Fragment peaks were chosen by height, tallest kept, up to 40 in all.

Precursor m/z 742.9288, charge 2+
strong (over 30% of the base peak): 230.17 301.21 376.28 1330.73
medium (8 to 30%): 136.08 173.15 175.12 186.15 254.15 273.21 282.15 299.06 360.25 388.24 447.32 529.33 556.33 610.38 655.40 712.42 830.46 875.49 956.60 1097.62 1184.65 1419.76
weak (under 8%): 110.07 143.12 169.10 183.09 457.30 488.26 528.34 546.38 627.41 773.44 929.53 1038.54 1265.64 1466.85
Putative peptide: [+229.1629]-ASPAVGYYAK[+229.1629] [0.99]
Monoisotopic mass: 1483.8441 Da
Matched intensity: 68%
Backbone bonds with an ion: 8 of 9
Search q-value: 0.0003
Measured neutral mass: 1483.843 Da
What each peak is: 376.28 (y1); 447.32 (y2); 610.38 (y3); 773.44 (y4); 830.46 (y5); 929.53 (y6); 1097.62 (y8); 1184.65 (y9); 301.21 (b1); 388.24 (b2); 556.33 (b4); 655.40 (b5); 712.42 (b6); 875.49 (b7); 1038.54 (b8); 273.21 (a1); 360.25 (a2); 457.30 (a3); 528.34 (a4); 627.41 (a5); 169.10 (PA internal); 136.08 (imm(Y)); 230.17 (intact tag)

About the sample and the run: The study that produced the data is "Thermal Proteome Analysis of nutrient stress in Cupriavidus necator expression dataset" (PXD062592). Material from Cupriavidus necator H16 was analysed. Conditions of this sample: strain: H16; material: cells. Protein cleavage by trypsin. Data acquired on Q Exactive. The software merged each recognised isotope cluster into one peak at charge 1.